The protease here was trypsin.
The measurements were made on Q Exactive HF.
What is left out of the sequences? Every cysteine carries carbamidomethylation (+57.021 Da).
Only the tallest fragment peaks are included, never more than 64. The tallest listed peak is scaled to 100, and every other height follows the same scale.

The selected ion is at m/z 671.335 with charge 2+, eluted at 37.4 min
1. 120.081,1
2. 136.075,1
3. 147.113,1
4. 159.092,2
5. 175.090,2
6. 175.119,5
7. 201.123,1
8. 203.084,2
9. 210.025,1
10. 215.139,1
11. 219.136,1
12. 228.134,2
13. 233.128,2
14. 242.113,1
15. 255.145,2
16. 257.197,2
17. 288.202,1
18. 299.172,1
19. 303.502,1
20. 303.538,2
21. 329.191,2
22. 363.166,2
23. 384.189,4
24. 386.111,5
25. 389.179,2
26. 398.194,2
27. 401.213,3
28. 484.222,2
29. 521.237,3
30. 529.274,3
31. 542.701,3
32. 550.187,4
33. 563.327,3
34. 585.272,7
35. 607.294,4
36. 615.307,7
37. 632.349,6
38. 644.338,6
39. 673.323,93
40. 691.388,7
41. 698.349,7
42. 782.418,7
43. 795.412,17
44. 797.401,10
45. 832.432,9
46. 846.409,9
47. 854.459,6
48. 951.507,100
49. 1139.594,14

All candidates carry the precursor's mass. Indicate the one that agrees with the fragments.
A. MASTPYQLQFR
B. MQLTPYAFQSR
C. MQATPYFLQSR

The answer is A. Ion types: b and y; matched: 7 for A, 1 for B and 1 for C.

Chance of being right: 0.99
Peak annotations: y7 at 951.507 | y9 at 1139.594 | y5 at 691.388 | y6 at 854.459 | y1 at 175.119 | y4 at 563.327 | PYQ internal at 389.179 | a2 at 175.090 | b2 at 203.084 | Imm-F at 120.081 | Imm-Y at 136.075